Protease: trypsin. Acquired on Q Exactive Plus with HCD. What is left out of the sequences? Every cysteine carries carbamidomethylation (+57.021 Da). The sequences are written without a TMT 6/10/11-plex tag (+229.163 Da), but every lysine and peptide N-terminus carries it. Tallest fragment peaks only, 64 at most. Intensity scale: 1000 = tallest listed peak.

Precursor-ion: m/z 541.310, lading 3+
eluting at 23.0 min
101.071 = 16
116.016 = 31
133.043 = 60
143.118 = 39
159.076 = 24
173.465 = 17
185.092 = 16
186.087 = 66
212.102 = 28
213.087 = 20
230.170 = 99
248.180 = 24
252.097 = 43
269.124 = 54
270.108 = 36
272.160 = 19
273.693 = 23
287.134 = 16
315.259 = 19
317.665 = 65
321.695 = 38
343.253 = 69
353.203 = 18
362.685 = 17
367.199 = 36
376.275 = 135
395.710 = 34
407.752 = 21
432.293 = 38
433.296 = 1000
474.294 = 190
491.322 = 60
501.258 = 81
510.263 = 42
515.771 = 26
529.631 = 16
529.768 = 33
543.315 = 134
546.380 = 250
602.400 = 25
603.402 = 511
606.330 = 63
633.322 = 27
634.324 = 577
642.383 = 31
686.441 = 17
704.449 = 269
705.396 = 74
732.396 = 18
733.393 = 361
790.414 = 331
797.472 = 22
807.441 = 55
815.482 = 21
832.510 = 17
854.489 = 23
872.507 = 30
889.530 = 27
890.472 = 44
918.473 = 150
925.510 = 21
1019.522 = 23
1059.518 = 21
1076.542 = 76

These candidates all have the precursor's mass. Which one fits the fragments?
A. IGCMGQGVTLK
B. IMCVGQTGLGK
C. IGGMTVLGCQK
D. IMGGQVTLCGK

(B)
The number of matched b and y ions is 2 for A, 16 for B, 2 for C and 4 for D.

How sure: confident
Assignments:
376.275,y_1
433.296,y_2
546.380,y_3
273.693,y_3^2+
603.402,y_4
704.449,y_5
832.510,y_6
889.530,y_7
343.253,b_1
474.294,b_2
634.324,b_3
733.393,b_4
790.414,b_5
918.473,b_6
1019.522,b_7
1076.542,b_8
686.441,y_5-H2O
815.482,y_6-NH3
407.752,y_6-H2O^2+
872.507,y_7-NH3
1059.518,b_8-NH3
315.259,a_1
606.330,a_3
705.396,a_4
890.472,a_6
159.076,int. TG
186.087,int. GQ
269.124,int. GQT-H2O
272.160,int. TGL
287.134,int. GQT
101.071,imm Q
133.043,imm C(cam)
230.170,tag ion